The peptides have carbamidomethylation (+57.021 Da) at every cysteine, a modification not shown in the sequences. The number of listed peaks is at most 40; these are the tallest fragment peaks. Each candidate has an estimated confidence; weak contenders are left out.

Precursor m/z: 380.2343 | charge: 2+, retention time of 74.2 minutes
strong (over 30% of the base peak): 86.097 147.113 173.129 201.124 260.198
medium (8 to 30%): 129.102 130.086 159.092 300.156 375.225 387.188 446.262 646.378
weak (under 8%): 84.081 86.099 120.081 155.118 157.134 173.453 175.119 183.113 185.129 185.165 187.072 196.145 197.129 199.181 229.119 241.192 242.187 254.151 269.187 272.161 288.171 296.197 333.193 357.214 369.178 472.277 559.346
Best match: ISLADLK
Confidence in the match: high, 99%
Monoisotopic mass: 758.4538 Da
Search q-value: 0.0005
Source protein: DNA repair protein RecN (recN, D5RDZ1)
Protein positions: 116-122
Taxon: Fusobacterium nucleatum
Neutral mass: 758.454 Da
Order not shown by the fragments: none
Matched peaks: 84.081 (K-NH3 immonium) | 86.097 (L/I immonium) | 129.102 (y1-H2O) | 130.086 (y1-NH3) | 147.113 (y1) | 157.134 (int(LA-CO)) | 173.129 (a2) | 183.113 (b2-H2O) | 185.129 (int(LA)) | 187.072 (int(AD)) | 201.124 (b2) | 229.119 (int(DL)) | 242.187 (y2-H2O) | 254.151 (int(SLA-H2O)) | 260.198 (y2) | 272.161 (int(SLA)) | 296.197 (b3-H2O) | 300.156 (int(LAD)) | 357.214 (y3-H2O) | 375.225 (y3) | 387.188 (int(SLAD)) | 446.262 (y4) | 559.346 (y5) | 646.378 (y6)

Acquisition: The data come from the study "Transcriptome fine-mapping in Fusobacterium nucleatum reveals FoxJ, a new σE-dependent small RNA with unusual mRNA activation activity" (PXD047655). Source species: Fusobacterium nucleatum subsp. nucleatum ATCC 23726. Sample conditions: strain: ATCC 23726; material: cells; genome: NZ_CP028109.1. The protein sample was treated with trypsin for digestion. The mass spectrometer used was Orbitrap Fusion, with HCD as the fragmentation method.